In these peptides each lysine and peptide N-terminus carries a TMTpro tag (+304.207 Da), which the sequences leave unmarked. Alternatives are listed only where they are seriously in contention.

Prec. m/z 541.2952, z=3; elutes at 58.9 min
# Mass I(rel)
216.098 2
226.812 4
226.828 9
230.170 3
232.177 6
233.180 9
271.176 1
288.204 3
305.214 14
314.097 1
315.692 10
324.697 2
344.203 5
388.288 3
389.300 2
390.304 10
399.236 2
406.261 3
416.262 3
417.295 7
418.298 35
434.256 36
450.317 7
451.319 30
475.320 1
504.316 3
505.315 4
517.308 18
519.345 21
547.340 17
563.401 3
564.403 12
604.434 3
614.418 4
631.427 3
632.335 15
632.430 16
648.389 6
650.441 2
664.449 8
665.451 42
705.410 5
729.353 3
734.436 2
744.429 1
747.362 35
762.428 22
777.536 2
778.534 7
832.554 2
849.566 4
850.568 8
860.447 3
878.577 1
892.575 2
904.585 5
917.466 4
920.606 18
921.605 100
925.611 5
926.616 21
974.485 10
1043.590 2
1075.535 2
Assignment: EITGGLDDTQLR
Match confidence: 0.99
Formula: C62[13C]7H117N17[15N]2O25
Monoisotopic mass: 1620.8644 Da
Error: -0.4 ppm
Share of listed intensity explained: 35%
Backbone bonds with an ion: 10 of 11
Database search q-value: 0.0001
Observed mass: 1620.864 Da
Interpreted peaks:
434.256,b1+
747.362,y6+
762.428,b5+
519.345,a2+
517.308,y4+
547.340,b2+
632.335,y5+
305.214,whole tag
974.485,y9+
648.389,b3+
705.410,b4+
917.466,y8+
288.204,y2+
406.261,a1+
860.447,y7+
416.262,y3+
729.353,y6-H2O+
1075.535,y10+
734.436,a5+
399.236,y3-NH3+
216.098,int TGG
271.176,y2-NH3+

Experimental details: The peptides come from proteins digested with trypsin. Spectra from Orbitrap Fusion Lumos.